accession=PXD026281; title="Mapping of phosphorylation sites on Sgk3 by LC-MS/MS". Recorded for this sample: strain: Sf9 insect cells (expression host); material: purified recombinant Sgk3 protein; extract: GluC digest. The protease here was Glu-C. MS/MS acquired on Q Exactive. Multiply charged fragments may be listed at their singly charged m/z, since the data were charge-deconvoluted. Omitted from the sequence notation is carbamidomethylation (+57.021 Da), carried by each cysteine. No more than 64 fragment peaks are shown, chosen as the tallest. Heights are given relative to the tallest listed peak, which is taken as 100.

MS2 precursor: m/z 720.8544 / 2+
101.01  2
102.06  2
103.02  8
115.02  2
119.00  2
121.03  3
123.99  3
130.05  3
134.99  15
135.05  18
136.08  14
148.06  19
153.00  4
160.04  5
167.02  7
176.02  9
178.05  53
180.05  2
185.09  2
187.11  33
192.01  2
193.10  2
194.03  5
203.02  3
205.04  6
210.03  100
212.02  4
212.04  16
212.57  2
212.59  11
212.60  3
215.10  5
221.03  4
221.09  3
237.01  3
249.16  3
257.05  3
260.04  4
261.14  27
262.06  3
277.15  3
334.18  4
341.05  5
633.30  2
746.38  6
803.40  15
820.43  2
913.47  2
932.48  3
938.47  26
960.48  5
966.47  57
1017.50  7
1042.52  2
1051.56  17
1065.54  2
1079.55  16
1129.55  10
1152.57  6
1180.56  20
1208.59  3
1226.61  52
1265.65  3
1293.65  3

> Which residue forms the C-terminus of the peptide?
E, that is, glutamate.

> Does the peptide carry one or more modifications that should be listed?
Negative.

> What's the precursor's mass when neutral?
1439.694 Da, which is the difference m/z − 1.00728 multiplied by 2.

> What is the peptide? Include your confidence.
1. DVPSERYLGYLE, almost certain

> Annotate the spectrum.
148.06: y1, 261.14: y2, 913.47: y7, 1042.52: y8, 1129.55: y9, 1226.61: y10, 215.10: b2, 960.48: b8, 1017.50: b9, 1180.56: b10, 1293.65: b11, 130.05: y1-18, 1208.59: y10-18, 187.11: a2, 932.48: a8, 1152.57: a10, 1265.65: a11, 334.18: int YLG, 633.30: int PSERY, 746.38: int PSERYL, 102.06: imm(E), 136.08: imm(Y)

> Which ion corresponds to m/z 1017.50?
The signal at m/z 1017.50 corresponds to b9, namely the first 9 residues (DVPSERYLG), charge 1+.